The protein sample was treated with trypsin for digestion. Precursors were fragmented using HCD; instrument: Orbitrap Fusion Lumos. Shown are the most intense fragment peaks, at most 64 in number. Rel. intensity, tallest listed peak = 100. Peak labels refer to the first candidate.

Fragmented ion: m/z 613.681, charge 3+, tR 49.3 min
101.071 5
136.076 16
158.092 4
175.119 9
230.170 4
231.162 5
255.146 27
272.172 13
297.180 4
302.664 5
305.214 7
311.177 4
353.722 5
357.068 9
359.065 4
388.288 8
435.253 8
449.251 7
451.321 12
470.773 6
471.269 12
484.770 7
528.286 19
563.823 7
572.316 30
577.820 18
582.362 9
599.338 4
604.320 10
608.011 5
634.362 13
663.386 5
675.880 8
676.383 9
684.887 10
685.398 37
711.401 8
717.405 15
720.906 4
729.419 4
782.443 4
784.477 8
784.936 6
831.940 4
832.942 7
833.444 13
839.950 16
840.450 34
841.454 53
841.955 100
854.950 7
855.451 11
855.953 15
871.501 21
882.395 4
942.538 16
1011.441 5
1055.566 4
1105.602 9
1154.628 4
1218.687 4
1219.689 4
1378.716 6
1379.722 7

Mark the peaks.
175.119 = y1, 272.172 = y2, 471.269 = y4, 572.316 = y5, 685.398 = y6, 784.477 = y7, 871.501 = y8, 942.538 = y9, 1105.602 = y10, 1218.687 = y11, 1378.716 = y12, 231.162 = b1²⁺, 311.177 = b2²⁺, 449.251 = b4²⁺, 484.770 = b5²⁺, 1055.566 = b6, 528.286 = b6²⁺, 1154.628 = b7, 577.820 = b7²⁺, 634.362 = b8²⁺, 684.887 = b9²⁺, 158.092 = y1-NH3, 255.146 = y2-NH3, 604.320 = b2-NH3, 302.664 = b2-NH3²⁺, 717.405 = b3-NH3, 675.880 = b9-H2O²⁺, 711.401 = b10-H2O²⁺, 608.011 = prec-NH3³⁺, 101.071 = imm(Q), 136.076 = imm(Y), 305.214 = whole tag, 676.383 = b9-H2O²⁺ 13C, 1219.689 = y11 13C, 1379.722 = y12 13C

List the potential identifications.
[TMTpro]-RC[Carbamidomethyl]LYASVLTAQPR
Posterior probability: 0.99

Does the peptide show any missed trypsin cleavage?
Count: 1. Location: after R1.

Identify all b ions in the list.
b1, b2, b4, b5, b6, b7, b8 and b9.